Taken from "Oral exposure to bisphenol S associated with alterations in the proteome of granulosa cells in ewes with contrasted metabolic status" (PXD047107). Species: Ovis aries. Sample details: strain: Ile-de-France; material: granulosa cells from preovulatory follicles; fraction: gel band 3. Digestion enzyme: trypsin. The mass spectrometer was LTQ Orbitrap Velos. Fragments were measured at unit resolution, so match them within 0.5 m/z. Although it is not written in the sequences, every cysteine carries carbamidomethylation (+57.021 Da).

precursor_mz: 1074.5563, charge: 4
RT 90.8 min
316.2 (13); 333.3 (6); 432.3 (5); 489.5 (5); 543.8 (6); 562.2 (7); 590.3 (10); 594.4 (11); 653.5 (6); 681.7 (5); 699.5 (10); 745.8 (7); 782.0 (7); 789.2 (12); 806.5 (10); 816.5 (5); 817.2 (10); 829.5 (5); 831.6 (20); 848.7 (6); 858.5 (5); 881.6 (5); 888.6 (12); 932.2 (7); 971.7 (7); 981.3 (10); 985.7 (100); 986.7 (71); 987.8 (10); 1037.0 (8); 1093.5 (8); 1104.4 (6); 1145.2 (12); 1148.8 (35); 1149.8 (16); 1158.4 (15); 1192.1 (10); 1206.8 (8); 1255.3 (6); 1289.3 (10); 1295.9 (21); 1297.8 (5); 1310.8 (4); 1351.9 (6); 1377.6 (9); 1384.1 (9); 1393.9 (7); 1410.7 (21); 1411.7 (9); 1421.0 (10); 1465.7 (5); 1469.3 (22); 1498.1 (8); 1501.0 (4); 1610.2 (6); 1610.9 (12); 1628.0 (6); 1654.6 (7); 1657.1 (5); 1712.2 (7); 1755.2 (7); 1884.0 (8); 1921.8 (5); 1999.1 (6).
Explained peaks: [(333.3, "y2 +WK"), (432.3, "y3 +V"), (831.6, "y7"), (888.6, "y8 +G"), (985.7, "y9 +P"), (1148.8, "y10 +Y"), (1295.9, "y11 +F"), (1410.7, "y12 +D"), (1610.9, "y14 +IS"), (1884.0, "y16 +CL"), (1192.1, "y21 2+"), (1206.8, "b23 2+"), (1501.0, "b28 2+"), (1384.1, "b38 3+"), (1393.9, "y12-NH3"), (789.2, "y21-H2O 3+ or y21-NH3 3+"), (986.7, "y9 iso1"), (1149.8, "y10 iso1"), (1411.7, "y12 iso1")]
Top candidate: SAPSVTLFPPSKEELDTNKATVVCLISDFYPGSVNVVWK (confidence 90%)
PTMs: only the fixed ones
Formula: C196H304N46O60S
Monoisotopic mass: 4294.1872 Da
Precursor mass error: +2.1 ppm
Matched intensity: 53%
Cleavages seen: 12 of 38
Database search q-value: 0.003
Protein's organism: Ovis aries
Precursor neutral mass: 4294.196 Da